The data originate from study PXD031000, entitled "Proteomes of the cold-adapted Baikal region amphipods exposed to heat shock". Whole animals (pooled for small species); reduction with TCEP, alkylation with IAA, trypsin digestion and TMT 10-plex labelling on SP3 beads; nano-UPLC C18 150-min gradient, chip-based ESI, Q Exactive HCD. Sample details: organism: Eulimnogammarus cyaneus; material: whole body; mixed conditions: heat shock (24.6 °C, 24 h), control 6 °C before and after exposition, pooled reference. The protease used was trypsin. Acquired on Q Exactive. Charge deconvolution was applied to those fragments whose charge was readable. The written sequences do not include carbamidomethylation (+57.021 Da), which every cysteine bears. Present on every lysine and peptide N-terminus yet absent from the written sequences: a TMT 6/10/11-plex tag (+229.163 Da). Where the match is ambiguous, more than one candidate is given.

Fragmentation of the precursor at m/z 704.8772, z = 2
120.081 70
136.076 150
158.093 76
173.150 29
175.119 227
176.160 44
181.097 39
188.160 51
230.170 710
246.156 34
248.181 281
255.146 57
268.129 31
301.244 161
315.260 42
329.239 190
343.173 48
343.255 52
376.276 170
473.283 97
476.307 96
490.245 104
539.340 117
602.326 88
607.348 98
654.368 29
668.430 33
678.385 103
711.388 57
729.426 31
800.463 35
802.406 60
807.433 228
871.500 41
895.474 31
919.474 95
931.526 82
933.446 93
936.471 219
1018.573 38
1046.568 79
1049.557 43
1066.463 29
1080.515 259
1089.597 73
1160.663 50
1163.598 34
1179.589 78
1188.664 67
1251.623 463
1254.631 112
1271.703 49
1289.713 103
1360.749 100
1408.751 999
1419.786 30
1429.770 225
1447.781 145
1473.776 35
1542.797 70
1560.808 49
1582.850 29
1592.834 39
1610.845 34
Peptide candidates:
1) VFMAEEINAR (confident)
Calculated mass: 1407.7383 Da; Share of listed intensity explained: 53%; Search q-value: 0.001; Neutral mass: 1407.740 Da; Order not shown by the fragments: none
Labelled peaks: parent at 1408.751 | whole tag at 230.170 | y_9 at 1080.515 | b_5 at 807.433 | y_1 at 175.119 | b_6 at 936.471 | b_1 at 329.239 | a_1 at 301.244 | b_4 at 678.385 | b_3 at 607.348 | y_4 at 473.283 | b_2 at 476.307 | y_8 at 933.446 | y_5 at 602.326 | y_1-NH3 at 158.093 | imm(F) at 120.081 | y_7 at 802.406 | y_3-NH3 at 343.173 | b_7 at 1049.557 | y_2 at 246.156 | b_8 at 1163.598